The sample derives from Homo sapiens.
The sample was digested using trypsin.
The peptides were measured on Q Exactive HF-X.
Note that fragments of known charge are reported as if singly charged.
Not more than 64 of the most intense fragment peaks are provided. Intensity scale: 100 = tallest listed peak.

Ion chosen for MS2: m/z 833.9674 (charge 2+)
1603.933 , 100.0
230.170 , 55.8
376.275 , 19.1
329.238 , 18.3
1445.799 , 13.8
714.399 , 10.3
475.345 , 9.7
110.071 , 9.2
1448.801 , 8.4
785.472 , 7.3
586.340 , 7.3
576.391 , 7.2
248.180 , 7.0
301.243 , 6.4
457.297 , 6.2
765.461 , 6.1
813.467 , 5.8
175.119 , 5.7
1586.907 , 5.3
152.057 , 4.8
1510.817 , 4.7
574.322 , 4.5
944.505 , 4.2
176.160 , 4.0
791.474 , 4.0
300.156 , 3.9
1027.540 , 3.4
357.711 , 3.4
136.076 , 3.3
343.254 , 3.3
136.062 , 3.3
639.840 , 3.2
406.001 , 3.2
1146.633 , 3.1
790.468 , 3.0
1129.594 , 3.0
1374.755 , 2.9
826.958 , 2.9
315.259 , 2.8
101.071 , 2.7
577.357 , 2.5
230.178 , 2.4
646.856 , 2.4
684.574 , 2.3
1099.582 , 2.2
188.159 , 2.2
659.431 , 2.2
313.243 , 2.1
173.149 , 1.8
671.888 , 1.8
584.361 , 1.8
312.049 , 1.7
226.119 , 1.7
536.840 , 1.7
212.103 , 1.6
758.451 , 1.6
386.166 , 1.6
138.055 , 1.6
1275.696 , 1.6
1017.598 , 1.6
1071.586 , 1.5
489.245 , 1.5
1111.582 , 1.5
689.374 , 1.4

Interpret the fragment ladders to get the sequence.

The neutral mass calculated from the precursor m/z 833.9674 and charge 2+ is 1665.920 Da.

y series read C-terminus first; origin at water plus a proton (19.018):
y1 376.275: +357.257 = K(+229.16)
y2 475.345: +99.070 = V
y3 576.391: +101.046 = T
Subtract the last y ion from the whole peptide (MH+): 1090.54 = an unresolved gap

b series, N-terminal end first, starting from the mass of a proton (1.007):
b1 329.238: +328.231 = V with the terminal +229.16
b2 457.297: +128.059 = Q
b3 586.340: +129.043 = E
b4 714.399: +128.059 = Q
b5 813.467: +99.068 = V
b6 944.505: +131.038 = M

The complement of y 576.391 lies 147.04 from b 944.505: M(+15.99)

Matched to [TMT6plex]-VQEQVMM[Oxidation]TVK[TMT6plex], 1665.920 Da calc.

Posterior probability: 0.95
Fragment annotation:
101.071 → immonium Q
230.170 → cleaved tag
301.243 → a1
329.238 → b1
376.275 → y1
386.166 → internal-QEQ
457.297 → b2
475.345 → y2
576.391 → y3
586.340 → b3
659.431 → y4-CH4SO
714.399 → b4
785.472 → a5
790.468 → y5-CH4SO
813.467 → b5
944.505 → b6
1017.598 → y7-CH4SO
1027.540 → b7-CH4SO
1146.633 → y8-CH4SO